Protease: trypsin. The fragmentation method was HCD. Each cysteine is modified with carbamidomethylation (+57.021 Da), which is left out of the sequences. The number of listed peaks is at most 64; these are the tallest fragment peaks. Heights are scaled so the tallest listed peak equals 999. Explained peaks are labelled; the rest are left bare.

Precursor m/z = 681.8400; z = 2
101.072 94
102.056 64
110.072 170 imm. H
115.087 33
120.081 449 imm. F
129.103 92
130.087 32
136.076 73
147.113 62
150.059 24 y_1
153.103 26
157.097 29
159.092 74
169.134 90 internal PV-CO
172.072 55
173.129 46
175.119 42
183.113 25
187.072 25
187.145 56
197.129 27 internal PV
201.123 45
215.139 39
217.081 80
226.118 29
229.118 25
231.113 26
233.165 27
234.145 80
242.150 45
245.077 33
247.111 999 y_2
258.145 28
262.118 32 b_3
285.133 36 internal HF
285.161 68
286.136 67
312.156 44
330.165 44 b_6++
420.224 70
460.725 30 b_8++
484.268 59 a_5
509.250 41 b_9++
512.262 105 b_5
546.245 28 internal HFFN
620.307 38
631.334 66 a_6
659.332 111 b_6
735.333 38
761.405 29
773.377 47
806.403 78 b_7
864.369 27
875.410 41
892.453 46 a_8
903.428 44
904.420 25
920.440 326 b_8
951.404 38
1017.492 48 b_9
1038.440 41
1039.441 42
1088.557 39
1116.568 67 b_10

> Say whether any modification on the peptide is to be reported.
Nope.

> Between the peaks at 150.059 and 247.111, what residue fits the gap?
The residue matching the gap of 97.052 is proline (P), residue mass 97.053.

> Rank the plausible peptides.
FGGLHFFNPVPM - confident

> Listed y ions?
y1 and y2.